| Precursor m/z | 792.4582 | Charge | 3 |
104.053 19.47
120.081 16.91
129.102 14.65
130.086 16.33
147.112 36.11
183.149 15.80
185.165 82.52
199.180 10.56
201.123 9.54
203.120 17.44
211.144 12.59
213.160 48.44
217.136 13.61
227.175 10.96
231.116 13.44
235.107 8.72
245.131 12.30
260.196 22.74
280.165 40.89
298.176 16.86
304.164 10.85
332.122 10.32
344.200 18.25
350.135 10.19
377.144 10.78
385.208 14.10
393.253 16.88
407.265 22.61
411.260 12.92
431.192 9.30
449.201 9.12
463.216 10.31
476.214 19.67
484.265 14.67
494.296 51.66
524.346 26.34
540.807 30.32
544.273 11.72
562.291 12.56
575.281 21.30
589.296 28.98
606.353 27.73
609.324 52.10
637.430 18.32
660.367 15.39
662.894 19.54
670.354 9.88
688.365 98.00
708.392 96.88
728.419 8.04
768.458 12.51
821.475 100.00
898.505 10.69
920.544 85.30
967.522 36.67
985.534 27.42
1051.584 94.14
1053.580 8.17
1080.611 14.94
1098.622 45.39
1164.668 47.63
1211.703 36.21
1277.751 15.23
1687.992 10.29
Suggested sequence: VIGDFGVPISILIMVLVDSFIK
Match probability: 99%
Lower-ranked matches: -
Mods: none; Molecular formula: C114H187N23O29S; Mass error: -2.4 ppm; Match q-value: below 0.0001; Protein: Band 3 anion transport protein (Slc4a1, P04919); Organism: Mus musculus; Observed mass: 2374.353 Da
Fragment annotation: 104.053 [imm M]; 120.081 [imm F]; 129.102 [y1-H2O]; 130.086 [y1-NH3]; 147.112 [y1]; 183.149 [internal-PI-CO]; 185.165 [a2]; 199.180 [internal-IL-CO]; 201.123 [internal-IS]; 203.120 [internal-MV-CO]; 211.144 [internal-PI]; 213.160 [b2]; 217.136 [internal-IM-CO]; 227.175 [internal-IL]; 231.116 [internal-MV]; 235.107 [internal-SF]; 245.131 [internal-IM]; 260.196 [y2]; 280.165 [internal-PIS-H2O]; 298.176 [internal-PIS]; 304.164 [internal-FGV]; 332.122 [internal-DSF-H2O]; 344.200 [internal-IMV]; 350.135 [internal-DSF]; 377.144 [internal-GDFG]; 385.208 [b4]; 407.265 [y3]; 411.260 [internal-PISI]; 449.201 [internal-VDSF]; 463.216 [internal-DSFI]; 494.296 [y4]; 524.346 [internal-PISIL]; 589.296 [b6]; 609.324 [y5]; 637.430 [internal-PISILI]; 660.367 [a7]; 670.354 [b7-H2O]; 688.365 [b7]; 708.392 [y6]; 821.475 [y7]; 898.505 [b9]; 920.544 [y8]; 967.522 [b10-H2O]; 985.534 [b10]; 1051.584 [y9]; 1080.611 [b11-H2O]; 1098.622 [b11]; 1164.668 [y10]; 1211.703 [b12]; 1277.751 [y11]; 1687.992 [y15]

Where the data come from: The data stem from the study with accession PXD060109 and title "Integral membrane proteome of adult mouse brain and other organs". Sampled organism(s): Mus musculus. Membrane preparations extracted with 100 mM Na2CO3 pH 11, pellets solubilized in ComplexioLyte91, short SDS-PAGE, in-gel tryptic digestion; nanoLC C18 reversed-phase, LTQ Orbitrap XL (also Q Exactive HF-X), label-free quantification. Experimental condition: genotype: wild type; material: lung; extract: integral membrane fraction (carbonate-extracted); time: adult. Proteolytic enzyme: trypsin.